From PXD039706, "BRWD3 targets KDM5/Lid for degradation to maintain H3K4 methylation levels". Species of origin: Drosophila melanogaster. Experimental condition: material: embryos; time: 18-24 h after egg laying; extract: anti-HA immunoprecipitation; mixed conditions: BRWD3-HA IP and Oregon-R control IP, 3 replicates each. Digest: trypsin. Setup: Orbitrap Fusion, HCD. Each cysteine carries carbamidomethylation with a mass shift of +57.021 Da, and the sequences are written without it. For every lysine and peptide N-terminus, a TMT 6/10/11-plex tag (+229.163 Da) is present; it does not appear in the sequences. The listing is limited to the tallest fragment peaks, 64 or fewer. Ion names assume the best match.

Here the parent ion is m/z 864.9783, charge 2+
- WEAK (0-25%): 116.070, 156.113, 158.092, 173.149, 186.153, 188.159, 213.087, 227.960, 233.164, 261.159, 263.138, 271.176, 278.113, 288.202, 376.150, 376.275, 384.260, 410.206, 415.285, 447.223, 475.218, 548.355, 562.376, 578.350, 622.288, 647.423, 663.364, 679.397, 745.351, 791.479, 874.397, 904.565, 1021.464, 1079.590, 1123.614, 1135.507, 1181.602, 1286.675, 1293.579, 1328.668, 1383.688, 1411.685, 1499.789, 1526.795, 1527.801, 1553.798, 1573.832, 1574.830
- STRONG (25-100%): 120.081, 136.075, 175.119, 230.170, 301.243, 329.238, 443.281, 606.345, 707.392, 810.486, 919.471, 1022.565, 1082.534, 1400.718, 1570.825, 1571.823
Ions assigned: 175.119 y1 +R, 288.202 y2 +L, 548.355 y4 +FL, 647.423 y5 +V, 810.486 y6 +Y, 1022.565 y8 +PD, 1123.614 y9 +T, 1286.675 y10 +Y, 1400.718 y11 +N, 329.238 b1 +V, 443.281 b2 +N, 606.345 b3 +Y, 707.392 b4 +T, 919.471 b6 +PD, 1082.534 b7 +Y, 1181.602 b8 +V, 1328.668 b9 +F, 158.092 y1-NH3, 271.176 y2-NH3, 384.260 y3-NH3, 1383.688 y11-NH3, 301.243 a1, 415.285 a2, 578.350 a3, 679.397 a4, 213.087 int. PD, 233.164 int. FL-CO, 261.159 int. FL, 263.138 int. YV, 278.113 int. NY, 376.150 int. PDY, 410.206 int. YVF, 475.218 int. PDYV, 622.288 int. PDYVF, 120.081 immonium F, 136.075 immonium Y, 230.170 intact tag
Candidate: VNYTPDYVFLLR (99%)
Modified residues: only the fixed ones; Elemental formula: C80[13C]4H126N17[15N]O21; Theoretical neutral mass: 1727.9449 Da; Error: -1.7 ppm; Source protein: Clathrin heavy chain (Chc, P29742); Taxon: Drosophila melanogaster; Residues the ladder does not order: P5-D6